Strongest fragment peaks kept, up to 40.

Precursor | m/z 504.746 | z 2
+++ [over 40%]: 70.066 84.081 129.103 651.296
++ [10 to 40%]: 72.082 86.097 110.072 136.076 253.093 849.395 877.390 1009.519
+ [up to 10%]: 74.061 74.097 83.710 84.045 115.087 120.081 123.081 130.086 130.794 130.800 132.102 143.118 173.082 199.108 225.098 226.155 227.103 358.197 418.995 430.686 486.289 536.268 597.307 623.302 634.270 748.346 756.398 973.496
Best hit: DHARGNPEL
Estimated confidence: very high
Modifications: none; Elemental formula: C41H65N15O15; Calculated mass: 1007.4785 Da; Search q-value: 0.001; Protein match: Hydroxyacylglutathione hydrolase-like protein (HAGHL, Q6PII5); Protein's organism: Homo sapiens
Peak labels: 70.066 is Imm-P; 84.045 is Imm-E-H2O; 86.097 is Imm-L/I; 110.072 is Imm-H; 132.102 is y1; 225.098 is a2; 253.093 is b2; 358.197 is y3; 430.686 is b8-NH3^2; 623.302 is a6; 634.270 is b6-NH3; 651.296 is b6; 748.346 is b7; 756.398 is y7; 849.395 is a8; 877.390 is b8

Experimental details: Species: Homo sapiens. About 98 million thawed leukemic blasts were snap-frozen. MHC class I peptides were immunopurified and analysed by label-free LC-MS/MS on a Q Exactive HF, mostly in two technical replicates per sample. Recorded for this sample: material: leukemic blasts; clinical group: acute myeloid leukemia; extract: MHC class I peptides. Peptides analyzed as is, no protease digest. Instrument used: Q Exactive HF.